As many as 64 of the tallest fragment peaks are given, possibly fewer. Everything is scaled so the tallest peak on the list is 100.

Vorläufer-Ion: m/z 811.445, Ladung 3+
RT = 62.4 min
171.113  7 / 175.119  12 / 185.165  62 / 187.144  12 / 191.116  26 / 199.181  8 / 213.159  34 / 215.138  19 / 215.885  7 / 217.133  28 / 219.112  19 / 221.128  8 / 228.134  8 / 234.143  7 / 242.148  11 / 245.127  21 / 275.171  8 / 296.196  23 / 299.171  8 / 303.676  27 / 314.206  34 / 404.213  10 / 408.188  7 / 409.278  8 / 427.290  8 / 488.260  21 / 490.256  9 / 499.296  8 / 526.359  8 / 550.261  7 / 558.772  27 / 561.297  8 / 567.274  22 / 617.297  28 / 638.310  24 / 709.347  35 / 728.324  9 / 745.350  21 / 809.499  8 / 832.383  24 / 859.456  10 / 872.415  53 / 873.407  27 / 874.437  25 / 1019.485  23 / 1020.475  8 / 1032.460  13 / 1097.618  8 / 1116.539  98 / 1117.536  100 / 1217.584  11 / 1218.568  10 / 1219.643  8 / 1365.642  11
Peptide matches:
* LVTLVTSLLGAFTPFYAAYEGAK 99%
Mods: none; Calculated mass: 2431.3039 Da; Intensity explained: 69%; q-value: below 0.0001
Marked peaks: {"int LG": 171.11, "a(2)": 185.17, "int TL-CO": 187.14, "int AF-CO": 191.12, "b(2)": 213.16, "int TL": 215.14, "int PF-CO": 217.13, "int AF": 219.11, "int LGA": 242.15, "int PF": 245.13, "y(3)": 275.17, "b(3)-H2O": 296.20, "b(3)": 314.21, "y(4)": 404.21, "int PFY": 408.19, "b(4)-H2O": 409.28, "b(4)": 427.29, "b(5)": 526.36, "int PFYAA": 550.26, "y(10)++": 558.77, "y(5)": 567.27, "y(6)": 638.31, "y(7)": 709.35, "b(8)-H2O": 809.50, "y(8)": 872.42, "y(9)": 1019.49, "y(10)": 1116.54, "y(10) iso1": 1117.54, "y(11)": 1217.58}

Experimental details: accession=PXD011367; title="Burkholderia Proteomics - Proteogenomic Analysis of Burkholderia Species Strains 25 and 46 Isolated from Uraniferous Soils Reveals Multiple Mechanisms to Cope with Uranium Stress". The biological material was derived from Burkholderia sp. H5.7(2011). Conditions of this sample: strain: SRS-46; genome: SAMN08567954; material: cells; treatment: untreated (no uranium); dose: 0 µM uranium; time: 1 day; medium: 4 M medium with 0.04% yeast extract. Digestion protease: trypsin. Data acquired on Q Exactive.